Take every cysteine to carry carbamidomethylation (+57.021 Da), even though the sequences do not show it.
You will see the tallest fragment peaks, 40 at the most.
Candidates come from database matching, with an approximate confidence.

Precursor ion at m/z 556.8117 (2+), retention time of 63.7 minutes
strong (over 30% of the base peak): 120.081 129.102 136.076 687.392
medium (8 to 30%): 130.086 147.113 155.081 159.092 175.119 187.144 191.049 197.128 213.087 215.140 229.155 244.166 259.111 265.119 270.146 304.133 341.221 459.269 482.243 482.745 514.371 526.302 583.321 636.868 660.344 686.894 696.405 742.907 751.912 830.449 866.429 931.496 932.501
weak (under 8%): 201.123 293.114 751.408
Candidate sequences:
1) [Carbamyl]-M[Oxidation]ILIGPPGAGK [high, 90%]
PTMs: carbamylation on the N-terminus and oxidation on M1; Monoisotopic mass: 1111.6060 Da; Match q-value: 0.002; Order not fixed by the main ion series: P6-G10
Ions assigned:
129.10 → y1-H2O
130.09 → y1-NH3
147.11 → y1
191.05 → b1
304.13 → b2
526.30 → y6
583.32 → y7
696.41 → y8

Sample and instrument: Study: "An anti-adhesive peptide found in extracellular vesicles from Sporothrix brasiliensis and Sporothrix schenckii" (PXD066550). The sample was prepared from Sporothrix sp. Extracellular vesicles were isolated from two sporotrichosis agents, Sporothrix brasiliensis and Sporothrix schenckii, grown on solid medium, and their protein cargo was characterised by label-free proteomics to find shared and species-specific components. Three biological replicates per species were run, mostly in technical duplicate. Proteins were proteolysed with trypsin. Instrument and fragmentation method: Orbitrap Exploris 480, HCD.